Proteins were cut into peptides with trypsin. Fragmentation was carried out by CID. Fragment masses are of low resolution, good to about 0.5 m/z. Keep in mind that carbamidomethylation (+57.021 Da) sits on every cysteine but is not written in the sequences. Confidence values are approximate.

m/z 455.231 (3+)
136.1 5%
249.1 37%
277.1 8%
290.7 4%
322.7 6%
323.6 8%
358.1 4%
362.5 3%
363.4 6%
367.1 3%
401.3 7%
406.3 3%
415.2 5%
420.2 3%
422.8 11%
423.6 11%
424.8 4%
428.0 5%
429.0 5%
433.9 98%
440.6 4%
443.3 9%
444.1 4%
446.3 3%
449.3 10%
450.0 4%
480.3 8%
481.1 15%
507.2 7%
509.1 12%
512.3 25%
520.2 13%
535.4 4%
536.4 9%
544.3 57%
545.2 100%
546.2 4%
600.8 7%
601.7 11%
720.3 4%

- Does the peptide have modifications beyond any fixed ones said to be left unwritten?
  Yes, it carries oxidation on M9.

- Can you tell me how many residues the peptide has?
  Number of residues: 11.

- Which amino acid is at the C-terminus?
  Residue: arginine (R).

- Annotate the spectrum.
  {"249.1": "a2", "277.1": "b2", "322.7": "y5^2", "422.8": "y7^2", "480.3": "y8^2", "507.2": "y4", "520.2": "b4", "544.3": "y9^2", "600.8": "y10^2", "720.3": "b6"}

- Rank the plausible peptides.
    YIKDLSHGM[Oxidation]QR (confidence 99%)

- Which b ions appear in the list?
  b2, b4 and b6.

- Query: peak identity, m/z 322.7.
  The peak at m/z 322.7 comes from y5^2, that is, the last 5 residues (HGMQR), charge 2+.

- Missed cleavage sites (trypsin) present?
  Yes, 1; the enzyme did not cut after K3.

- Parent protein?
  Peptide methionine sulfoxide reductase MsrB (msrB, P0A748), residues 80 to 90.